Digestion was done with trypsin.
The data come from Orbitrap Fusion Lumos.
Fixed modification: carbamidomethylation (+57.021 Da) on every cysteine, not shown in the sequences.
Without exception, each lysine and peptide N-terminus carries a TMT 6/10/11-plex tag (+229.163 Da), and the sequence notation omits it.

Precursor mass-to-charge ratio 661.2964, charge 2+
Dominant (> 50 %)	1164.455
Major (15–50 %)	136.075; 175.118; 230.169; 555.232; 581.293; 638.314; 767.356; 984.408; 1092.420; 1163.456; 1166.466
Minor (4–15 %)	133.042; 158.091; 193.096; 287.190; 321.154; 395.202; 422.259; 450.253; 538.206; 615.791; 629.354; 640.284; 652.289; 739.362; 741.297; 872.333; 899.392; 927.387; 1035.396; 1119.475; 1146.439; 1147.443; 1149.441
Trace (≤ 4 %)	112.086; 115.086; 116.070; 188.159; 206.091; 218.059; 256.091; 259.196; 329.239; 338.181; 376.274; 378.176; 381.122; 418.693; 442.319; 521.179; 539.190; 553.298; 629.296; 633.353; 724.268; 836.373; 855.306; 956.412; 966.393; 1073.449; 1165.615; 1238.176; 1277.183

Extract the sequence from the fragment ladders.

The 2+ precursor ion, m/z 661.2964, has neutral mass 1320.578 Da.

y-ion ladder, read starting at the C-terminus, from H2O plus a proton (19.018):
y1 175.118: +156.100 = R
y2 338.181: +163.063 = Y
y3 395.202: +57.021 = G
y4 555.232: +160.030 = C(+57.02)
y? 741.297: +186.065 = maybe W, or A + D, or E + G; order not shown
y? 872.333: +131.036 = M
y? 1035.396: +163.063 = Y
Last y ion to MH+: 286.19 = G with the terminal +229.16

b series, reading in from the N-terminus, initial value a proton (1.007):
b1 287.190: +286.183 = G with the terminal +229.16
b2 450.253: +163.063 = Y
b3 581.293: +131.040 = M
b4 638.314: +57.021 = G
b5 767.356: +129.042 = E
b6 927.387: +160.031 = C(+57.02)
b7 984.408: +57.021 = G
MH+ minus water minus the last b ion: 319.17 = maybe R + Y; order not shown

The peptide GYMGECGYR is the match, with a theoretical mass of 1320.579 Da.

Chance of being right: 99%
Explained peaks:
| m/z | ion |
|---|---|
| 767.356 | b5 |
| 984.408 | b7 |
| 175.118 | y1 |
| 230.169 | cleaved tag |
| 555.232 | y4 |
| 581.293 | b3 |
| 136.075 | Imm-Y |
| 638.314 | b4 |
| 450.253 | b2 |
| 739.362 | a5 |
| 927.387 | b6 |
| 872.333 | y7 |
| 741.297 | y6 |
| 287.190 | b1 |
| 422.259 | a2 |
| 538.206 | y4-NH3 |
| 652.289 | precursor-H2O++ |
| 158.091 | y1-NH3 |
| 1035.396 | y8 |
| 899.392 | a6 |
| 133.042 | Imm-C(cam) |
| 395.202 | y3 |
| 321.154 | y2-NH3 |
| 218.059 | int. CG |
| 378.176 | y3-NH3 |
| 855.306 | y7-NH3 |
| 381.122 | int. CGY |
| 259.196 | a1 |
| 112.086 | Imm-R-NH3 |
| 956.412 | a7 |
| 338.181 | y2 |
| 966.393 | b7-H2O |
| 724.268 | y6-NH3 |
| 553.298 | a3 |